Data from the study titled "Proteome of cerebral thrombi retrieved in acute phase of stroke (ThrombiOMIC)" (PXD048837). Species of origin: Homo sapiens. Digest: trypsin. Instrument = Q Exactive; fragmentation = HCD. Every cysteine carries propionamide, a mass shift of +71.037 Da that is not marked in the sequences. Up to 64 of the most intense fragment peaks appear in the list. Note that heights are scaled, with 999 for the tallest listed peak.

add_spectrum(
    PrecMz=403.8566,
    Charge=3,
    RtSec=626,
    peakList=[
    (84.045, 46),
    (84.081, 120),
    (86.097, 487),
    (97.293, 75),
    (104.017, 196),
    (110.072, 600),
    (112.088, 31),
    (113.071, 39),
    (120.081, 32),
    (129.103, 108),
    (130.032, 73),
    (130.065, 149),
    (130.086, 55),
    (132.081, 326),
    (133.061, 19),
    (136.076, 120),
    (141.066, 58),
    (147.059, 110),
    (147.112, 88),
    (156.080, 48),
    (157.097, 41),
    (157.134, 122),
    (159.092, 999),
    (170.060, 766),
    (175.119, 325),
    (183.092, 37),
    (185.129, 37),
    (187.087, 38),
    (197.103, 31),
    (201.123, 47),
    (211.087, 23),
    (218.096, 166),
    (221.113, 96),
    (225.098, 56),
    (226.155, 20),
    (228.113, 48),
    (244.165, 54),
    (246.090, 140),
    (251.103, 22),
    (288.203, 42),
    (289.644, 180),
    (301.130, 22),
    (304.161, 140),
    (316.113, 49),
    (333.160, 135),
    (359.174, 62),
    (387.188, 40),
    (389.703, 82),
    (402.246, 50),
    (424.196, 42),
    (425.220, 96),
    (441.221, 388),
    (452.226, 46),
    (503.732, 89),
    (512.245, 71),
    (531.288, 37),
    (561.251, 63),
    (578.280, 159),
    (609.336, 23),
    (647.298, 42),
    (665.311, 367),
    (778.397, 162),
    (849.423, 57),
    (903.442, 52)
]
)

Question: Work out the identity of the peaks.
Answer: 84.045 (E-H2O immonium) | 86.097 (L/I immonium) | 110.072 (H immonium) | 112.088 (R-NH3 immonium) | 157.134 (int. AL-CO) | 159.092 (W immonium) | 175.119 (y1) | 185.129 (int. AL) | 197.103 (int. SH-CO) | 201.123 (int. LS) | 218.096 (int. CA-CO) | 221.113 (y3++) | 225.098 (int. SH) | 246.090 (int. CA) | 289.644 (y4++) | 304.161 (y2) | 333.160 (y5++) | 359.174 (int. CAL) | 389.703 (y6++) | 424.196 (y3-NH3) | 425.220 (y7++) | 441.221 (y3) | 503.732 (y8-NH3++) | 512.245 (y8++) | 561.251 (y4-NH3) | 578.280 (y4) | 647.298 (y5-H2O) | 665.311 (y5) | 778.397 (y6)

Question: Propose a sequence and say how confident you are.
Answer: WCALSHHER, confident, 99%

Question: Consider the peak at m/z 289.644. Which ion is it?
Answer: m/z 289.644: y4++, the last 4 residues (HHER), charge 2+.